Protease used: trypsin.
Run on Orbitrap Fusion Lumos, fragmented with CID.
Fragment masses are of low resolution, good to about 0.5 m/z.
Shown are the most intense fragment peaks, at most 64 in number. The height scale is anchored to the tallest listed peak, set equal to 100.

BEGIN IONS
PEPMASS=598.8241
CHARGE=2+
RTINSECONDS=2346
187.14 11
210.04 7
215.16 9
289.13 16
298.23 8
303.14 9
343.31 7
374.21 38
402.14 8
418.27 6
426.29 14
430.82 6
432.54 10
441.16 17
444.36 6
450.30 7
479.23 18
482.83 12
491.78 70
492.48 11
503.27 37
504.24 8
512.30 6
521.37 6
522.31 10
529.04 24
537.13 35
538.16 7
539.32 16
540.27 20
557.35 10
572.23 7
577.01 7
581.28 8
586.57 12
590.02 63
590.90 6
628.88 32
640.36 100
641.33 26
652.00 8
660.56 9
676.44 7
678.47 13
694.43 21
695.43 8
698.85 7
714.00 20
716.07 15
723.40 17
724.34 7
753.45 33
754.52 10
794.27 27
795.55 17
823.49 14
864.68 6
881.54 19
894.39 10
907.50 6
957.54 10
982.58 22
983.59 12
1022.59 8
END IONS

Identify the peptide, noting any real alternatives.
TLTQLHEAGAR
Reliability: near certain, 99%

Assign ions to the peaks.
m/z 187.14: a2
m/z 215.16: b2
m/z 298.23: b3-18
m/z 303.14: y3
m/z 374.21: y4
m/z 426.29: b4-18
m/z 444.36: b4
m/z 491.78: y9^2
m/z 503.27: y5
m/z 504.24: y5 13C
m/z 539.32: b5-18
m/z 540.27: b5-17
m/z 557.35: b5
m/z 590.02: p-18^2
m/z 640.36: y6
m/z 641.33: y6 13C
m/z 676.44: b6-18
m/z 694.43: b6
m/z 695.43: b6 13C
m/z 753.45: y7
m/z 754.52: y7 13C
m/z 823.49: b7
m/z 881.54: y8
m/z 894.39: b8
m/z 982.58: y9
m/z 983.59: y9 13C
m/z 1022.59: b10

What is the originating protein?
Phosphoglycerate kinase (pgk, U1F9C7), residues 42 to 52.

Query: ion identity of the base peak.
For m/z 640.36, the assignment is y6: the last 6 residues (HEAGAR), charge 1+.